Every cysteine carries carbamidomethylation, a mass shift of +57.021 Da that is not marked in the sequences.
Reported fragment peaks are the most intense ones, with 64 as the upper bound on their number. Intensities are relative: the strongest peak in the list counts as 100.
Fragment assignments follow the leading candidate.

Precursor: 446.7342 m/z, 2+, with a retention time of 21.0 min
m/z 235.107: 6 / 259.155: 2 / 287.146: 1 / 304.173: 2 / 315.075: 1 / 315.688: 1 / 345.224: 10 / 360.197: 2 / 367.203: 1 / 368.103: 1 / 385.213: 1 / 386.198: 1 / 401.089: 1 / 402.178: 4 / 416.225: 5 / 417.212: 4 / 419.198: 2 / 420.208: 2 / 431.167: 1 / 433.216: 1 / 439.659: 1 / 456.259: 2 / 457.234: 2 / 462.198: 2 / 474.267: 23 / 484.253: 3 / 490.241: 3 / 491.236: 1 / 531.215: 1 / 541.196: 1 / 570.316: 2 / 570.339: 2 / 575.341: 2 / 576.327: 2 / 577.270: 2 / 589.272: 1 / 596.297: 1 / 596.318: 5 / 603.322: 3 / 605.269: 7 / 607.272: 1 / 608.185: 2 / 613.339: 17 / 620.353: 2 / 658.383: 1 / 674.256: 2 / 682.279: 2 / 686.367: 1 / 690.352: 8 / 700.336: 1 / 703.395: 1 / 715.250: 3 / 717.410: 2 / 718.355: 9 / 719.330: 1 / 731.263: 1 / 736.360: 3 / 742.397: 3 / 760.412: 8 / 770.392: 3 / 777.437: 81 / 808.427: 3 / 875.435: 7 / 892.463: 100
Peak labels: 235.107 a2, 315.688 y5^2+, 345.224 y3, 402.178 b3-17, 433.216 internal-FRE, 456.259 y4-18, 474.267 y4, 490.241 internal-FREG, 531.215 b4-17, 577.270 a5, 605.269 b5, 613.339 y5-17, 690.352 a6, 700.336 b6-18, 718.355 b6, 760.412 y6-17, 777.437 y6, 892.463 prec
Possible identities: {"DFREGLR": "99%"}
Mods: none
Calculated monoisotopic mass: 891.4563 Da
Error: -2.7 ppm
Matched intensity: 75%
Bonds covered: 6 of 6
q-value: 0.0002
Protein: Enolase (eno, B8GW68)
Position in protein: 174-180
Protein's organism: Caulobacter vibrioides
Order not fixed by the main ion series: none

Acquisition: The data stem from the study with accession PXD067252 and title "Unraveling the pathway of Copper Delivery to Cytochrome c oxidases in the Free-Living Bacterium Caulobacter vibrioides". Sample from Caulobacter vibrioides NA1000. Recorded for this sample: strain: NA1000; material: whole cells. The peptides result from digestion with trypsin. The instrument used was timsTOF Pro.